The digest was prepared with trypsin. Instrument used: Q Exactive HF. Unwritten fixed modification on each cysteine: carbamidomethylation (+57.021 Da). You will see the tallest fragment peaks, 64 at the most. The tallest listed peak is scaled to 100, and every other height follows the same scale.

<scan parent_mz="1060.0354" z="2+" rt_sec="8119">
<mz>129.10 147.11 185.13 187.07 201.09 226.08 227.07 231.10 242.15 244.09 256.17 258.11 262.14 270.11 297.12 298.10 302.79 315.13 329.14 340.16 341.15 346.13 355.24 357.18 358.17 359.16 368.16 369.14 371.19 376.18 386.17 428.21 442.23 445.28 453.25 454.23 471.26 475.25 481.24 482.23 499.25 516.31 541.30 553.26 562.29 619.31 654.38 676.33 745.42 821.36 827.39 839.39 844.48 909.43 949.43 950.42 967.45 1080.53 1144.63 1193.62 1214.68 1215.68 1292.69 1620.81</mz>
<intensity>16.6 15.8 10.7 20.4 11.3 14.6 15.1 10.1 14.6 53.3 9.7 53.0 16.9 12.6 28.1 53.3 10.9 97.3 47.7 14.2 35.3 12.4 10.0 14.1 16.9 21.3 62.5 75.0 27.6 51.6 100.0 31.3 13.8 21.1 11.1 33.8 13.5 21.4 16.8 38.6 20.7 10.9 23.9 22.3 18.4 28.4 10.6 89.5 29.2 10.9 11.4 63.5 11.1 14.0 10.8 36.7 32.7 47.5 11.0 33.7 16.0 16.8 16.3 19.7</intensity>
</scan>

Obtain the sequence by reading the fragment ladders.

The precursor, m/z 1060.0354 with charge state 2+, has neutral mass 2118.056 Da.

We read the y series from the C-terminus, starting from water plus a proton (19.018):
y1 147.11: +128.09 = K
y2 262.14: +115.03 = D
y3 376.18: +114.04 = N
y4 475.25: +99.07 = V
y5 562.29: +87.04 = S
y6 619.31: +57.02 = G
y7 676.33: +57.02 = G
y8 839.39: +163.06 = Y
y9 967.45: +128.06 = Q
y10 1080.53: +113.08 = L/I
y11 1193.62: +113.09 = L/I
y12 1292.69: +99.07 = V
Gap from the last y ion to MH+: 826.37 = a gap, not read here

b ladder, starting at 1.007 for a proton, read from the N-terminus:
b2 244.09: +243.08 = possibly D + Q, or E + N, or G + W (order not shown)
b3 315.13: +71.04 = A
b4 386.17: +71.04 = A
b5 499.25: +113.08 = L/I
b ion 827.39: +328.14 = a gap, not read here

That gives {243.08}AAL{328.14}VLLQYGGSVNDK; these steps do not settle the rest. Mass does not tell L from I, so L stands for either.

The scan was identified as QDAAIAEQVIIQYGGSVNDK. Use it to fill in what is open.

The gap of 243.08 is QD, calculated 243.086.
The gap of 328.14 is AEQ, calculated 328.138.
Total: 2118.059 Da calculated, 2118.056 Da from the precursor.

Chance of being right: 99%
Interpreted peaks: 129.10 (y1-H2O); 147.11 (y1); 185.13 (int(AI)); 187.07 (int(DA)); 201.09 (int(AE)); 226.08 (b2-H2O); 227.07 (b2-NH3); 242.15 (int(IQ)); 244.09 (b2); 256.17 (int(AAI)); 258.11 (int(EQ)); 262.14 (y2); 297.12 (b3-H2O); 298.10 (b3-NH3); 315.13 (b3); 329.14 (int(AEQ)); 355.24 (int(IIQ)); 357.18 (int(EQV)); 358.17 (y3-H2O); 359.16 (y3-NH3); 368.16 (b4-H2O); 369.14 (b4-NH3); 371.19 (int(DAAI)); 376.18 (y3); 386.17 (b4); 428.21 (int(AEQV)); 442.23 (int(IAEQ)); 471.26 (a5); 475.25 (y4); 481.24 (b5-H2O); 482.23 (b5-NH3); 499.25 (b5); 553.26 (b6-NH3); 562.29 (y5); 619.31 (y6); 676.33 (y7); 827.39 (b8); 839.39 (y8); 909.43 (b9-NH3); 949.43 (y9-H2O); 950.42 (y9-NH3); 967.45 (y9); 1080.53 (y10); 1193.62 (y11); 1292.69 (y12); 1620.81 (y15)